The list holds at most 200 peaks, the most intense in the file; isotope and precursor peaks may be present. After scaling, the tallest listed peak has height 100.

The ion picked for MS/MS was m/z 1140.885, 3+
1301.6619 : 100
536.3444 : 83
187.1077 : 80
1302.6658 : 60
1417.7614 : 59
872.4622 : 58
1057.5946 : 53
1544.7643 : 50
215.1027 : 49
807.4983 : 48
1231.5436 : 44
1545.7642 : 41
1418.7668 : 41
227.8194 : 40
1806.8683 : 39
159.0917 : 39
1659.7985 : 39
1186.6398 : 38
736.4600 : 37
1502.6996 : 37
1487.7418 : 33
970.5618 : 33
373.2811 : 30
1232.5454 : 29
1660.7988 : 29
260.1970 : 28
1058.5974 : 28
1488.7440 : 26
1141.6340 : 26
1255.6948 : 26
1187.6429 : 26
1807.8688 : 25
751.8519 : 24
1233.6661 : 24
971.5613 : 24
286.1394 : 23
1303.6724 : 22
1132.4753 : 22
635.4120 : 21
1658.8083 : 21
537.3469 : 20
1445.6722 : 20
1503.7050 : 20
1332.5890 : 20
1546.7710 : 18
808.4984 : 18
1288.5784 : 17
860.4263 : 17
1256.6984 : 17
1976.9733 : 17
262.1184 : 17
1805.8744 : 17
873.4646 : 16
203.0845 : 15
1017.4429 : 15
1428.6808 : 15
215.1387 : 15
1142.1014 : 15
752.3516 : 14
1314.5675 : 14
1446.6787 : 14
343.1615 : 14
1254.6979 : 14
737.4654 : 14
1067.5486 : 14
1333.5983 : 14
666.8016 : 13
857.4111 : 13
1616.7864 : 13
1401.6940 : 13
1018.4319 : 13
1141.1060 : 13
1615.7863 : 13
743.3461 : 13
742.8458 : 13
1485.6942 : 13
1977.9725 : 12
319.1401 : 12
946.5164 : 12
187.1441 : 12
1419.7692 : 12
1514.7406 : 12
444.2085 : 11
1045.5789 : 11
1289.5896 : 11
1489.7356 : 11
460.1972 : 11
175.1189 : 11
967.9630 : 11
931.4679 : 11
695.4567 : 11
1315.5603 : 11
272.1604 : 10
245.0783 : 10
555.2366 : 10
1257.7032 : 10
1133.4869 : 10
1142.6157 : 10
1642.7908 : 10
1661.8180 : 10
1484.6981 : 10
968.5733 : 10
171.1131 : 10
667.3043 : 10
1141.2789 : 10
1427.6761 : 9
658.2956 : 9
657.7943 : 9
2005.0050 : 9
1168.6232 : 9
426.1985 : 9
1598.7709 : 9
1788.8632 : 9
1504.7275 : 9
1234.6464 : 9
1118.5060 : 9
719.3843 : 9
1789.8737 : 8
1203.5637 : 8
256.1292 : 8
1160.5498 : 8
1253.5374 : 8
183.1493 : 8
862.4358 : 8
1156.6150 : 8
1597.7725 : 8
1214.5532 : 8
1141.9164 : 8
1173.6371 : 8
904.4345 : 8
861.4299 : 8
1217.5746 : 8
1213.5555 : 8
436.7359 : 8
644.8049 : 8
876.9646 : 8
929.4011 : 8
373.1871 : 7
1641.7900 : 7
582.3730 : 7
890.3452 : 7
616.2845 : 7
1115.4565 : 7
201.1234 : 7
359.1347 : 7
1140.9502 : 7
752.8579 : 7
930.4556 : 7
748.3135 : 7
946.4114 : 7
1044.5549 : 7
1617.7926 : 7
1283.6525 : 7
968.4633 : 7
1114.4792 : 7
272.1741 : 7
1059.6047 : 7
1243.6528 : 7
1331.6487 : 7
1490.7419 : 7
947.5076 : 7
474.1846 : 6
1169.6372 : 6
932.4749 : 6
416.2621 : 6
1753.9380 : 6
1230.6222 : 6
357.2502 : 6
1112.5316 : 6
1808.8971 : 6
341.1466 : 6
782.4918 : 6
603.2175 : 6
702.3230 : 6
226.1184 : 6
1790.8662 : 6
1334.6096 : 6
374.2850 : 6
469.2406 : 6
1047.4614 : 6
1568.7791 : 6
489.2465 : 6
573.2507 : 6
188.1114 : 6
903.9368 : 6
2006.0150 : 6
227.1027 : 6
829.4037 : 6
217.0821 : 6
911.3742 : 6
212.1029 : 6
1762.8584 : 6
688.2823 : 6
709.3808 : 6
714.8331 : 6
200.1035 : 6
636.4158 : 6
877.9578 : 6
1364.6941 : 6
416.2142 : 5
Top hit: DVAGTEDSDKNVTLGIFNGWDESYATVYLLK
Estimated confidence: 99%
Calculated monoisotopic mass: 3419.6409 Da; Matched intensity: 62%; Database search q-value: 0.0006; Precursor neutral mass: 3419.633 Da; Residues whose order the peaks leave open: D1-V2, S8-D9, L30-K31
Ion assignments:
260.1970 → y2+
373.2811 → y3+
187.1441 → y3++
536.3444 → y4+
635.4120 → y5+
736.4600 → y6+
807.4983 → y7+
970.5618 → y8+
1057.5946 → y9+
1186.6398 → y10+
1301.6619 → y11+
1487.7418 → y12+
1544.7643 → y13+
1658.8083 → y14+
1805.8744 → y15+
215.1027 → b2+
286.1394 → b3+
343.1615 → b4+
444.2085 → b5+
573.2507 → b6+
688.2823 → b7+
890.3452 → b9+
1018.4319 → b10+
1132.4753 → b11+
1231.5436 → b12+
1332.5890 → b13+
666.8016 → b13++
1445.6722 → b14+
1502.6996 → b15+
751.8519 → b15++
1615.7863 → b16+
1762.8584 → b17+
1168.6232 → y10-H2O+
1283.6525 → y11-H2O+
1641.7900 → y14-NH3+
1788.8632 → y15-NH3+
426.1985 → b5-H2O+
555.2366 → b6-H2O+
1115.4565 → b11-NH3+
657.7943 → b13-H2O++
1427.6761 → b14-H2O+
714.8331 → b14-NH3++
1484.6981 → b15-H2O+
742.8458 → b15-H2O++
743.3461 → b15-NH3++
1597.7725 → b16-H2O+
187.1077 → a2+
416.2142 → a5+
171.1131 → int(VA)
201.1234 → int(VT)
215.1387 → int(TL)
217.0821 → int(ES)
245.0783 → int(ED)
262.1184 → int(FN)
272.1604 → int(TLG)
319.1401 → int(FNG)
359.1347 → int(GWD)
159.0917 → immonium W
188.1114 → a2+ isotope
374.2850 → y3+ isotope
537.3469 → y4+ isotope
636.4158 → y5+ isotope
658.2956 → b13-H2O++ isotope
667.3043 → b13++ isotope
737.4654 → y6+ isotope
752.3516 → b15++ isotope
752.8579 → b15++ 2nd isotope
808.4984 → y7+ isotope
971.5613 → y8+ isotope
1058.5974 → y9+ isotope
1059.6047 → y9+ 2nd isotope
1133.4869 → b11+ isotope
1187.6429 → y10+ isotope
1232.5454 → b12+ isotope
1302.6658 → y11+ isotope
1303.6724 → y11+ 2nd isotope
1333.5983 → b13+ isotope
1334.6096 → b13+ 2nd isotope
1428.6808 → b14-H2O+ isotope
1446.6787 → b14+ isotope
1485.6942 → b15-H2O+ isotope
1488.7440 → y12+ isotope
1489.7356 → y12+ 2nd isotope
1490.7419 → y12+ 3rd isotope
1503.7050 → b15+ isotope
1545.7642 → y13+ isotope
1546.7710 → y13+ 2nd isotope
1598.7709 → b16-H2O+ isotope
1616.7864 → b16+ isotope
1617.7926 → b16+ 2nd isotope
1642.7908 → y14-NH3+ isotope
1659.7985 → y14+ isotope
1660.7988 → y14+ 2nd isotope
1789.8737 → y15-NH3+ isotope
1790.8662 → y15-NH3+ 2nd isotope

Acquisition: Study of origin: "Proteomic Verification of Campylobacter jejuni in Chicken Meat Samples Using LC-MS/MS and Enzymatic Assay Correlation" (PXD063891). Experimental condition: material: bacterial colonies isolated from retail chicken meat; medium: selective agar, microaerobic, 37 °C; extract: whole-cell lysate, in-gel trypsin digest. Digested with trypsin. The mass spectrometer was Orbitrap Exploris 240.